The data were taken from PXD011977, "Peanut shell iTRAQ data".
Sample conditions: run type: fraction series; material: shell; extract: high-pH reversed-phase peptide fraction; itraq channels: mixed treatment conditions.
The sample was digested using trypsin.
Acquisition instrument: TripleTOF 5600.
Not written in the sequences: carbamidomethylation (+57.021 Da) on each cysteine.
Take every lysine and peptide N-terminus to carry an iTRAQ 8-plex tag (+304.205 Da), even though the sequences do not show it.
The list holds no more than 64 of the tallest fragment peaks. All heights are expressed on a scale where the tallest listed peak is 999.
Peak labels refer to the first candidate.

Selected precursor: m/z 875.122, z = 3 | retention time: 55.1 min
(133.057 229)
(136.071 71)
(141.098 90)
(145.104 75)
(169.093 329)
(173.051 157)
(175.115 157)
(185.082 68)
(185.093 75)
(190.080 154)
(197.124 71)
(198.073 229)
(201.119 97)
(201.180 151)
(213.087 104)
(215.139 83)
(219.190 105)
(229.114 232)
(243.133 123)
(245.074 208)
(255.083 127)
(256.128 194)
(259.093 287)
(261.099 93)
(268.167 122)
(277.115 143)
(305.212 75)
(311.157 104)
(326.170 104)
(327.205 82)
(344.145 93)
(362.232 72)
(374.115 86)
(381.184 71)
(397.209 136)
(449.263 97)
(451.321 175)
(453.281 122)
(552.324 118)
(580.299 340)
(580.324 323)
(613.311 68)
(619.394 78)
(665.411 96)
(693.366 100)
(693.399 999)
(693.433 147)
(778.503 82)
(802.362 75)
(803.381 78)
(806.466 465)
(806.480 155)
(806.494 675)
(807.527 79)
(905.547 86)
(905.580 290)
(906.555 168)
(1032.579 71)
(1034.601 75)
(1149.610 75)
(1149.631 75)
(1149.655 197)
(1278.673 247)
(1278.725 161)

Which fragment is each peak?
y2 +GN = 190.08 | y3 +S = 277.12 | y8 = 802.36 | b1 +G = 362.23 | b2 +S = 449.26 | b3 +M = 580.30 | b4 +I = 693.40 | b5 +I = 806.48 | b6 +V = 905.55 | b7 +E = 1034.60 | b8 +D = 1149.61 | b9 +E = 1278.67 | int SPA = 256.13 | int PAV = 268.17 | int VED = 344.15 | int PAVE = 397.21 | tag ion = 305.21

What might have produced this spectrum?
GSMIIVEDELETLSPAVEESGN - very high, 99%

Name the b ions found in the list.
b1, b2, b3, b4, b5, b6, b7, b8 and b9.

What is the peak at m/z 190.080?
The peak at m/z 190.080 is assigned to y2, which represents the last 2 residues (GN), charge 1+.

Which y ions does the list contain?
y2, y3 and y8.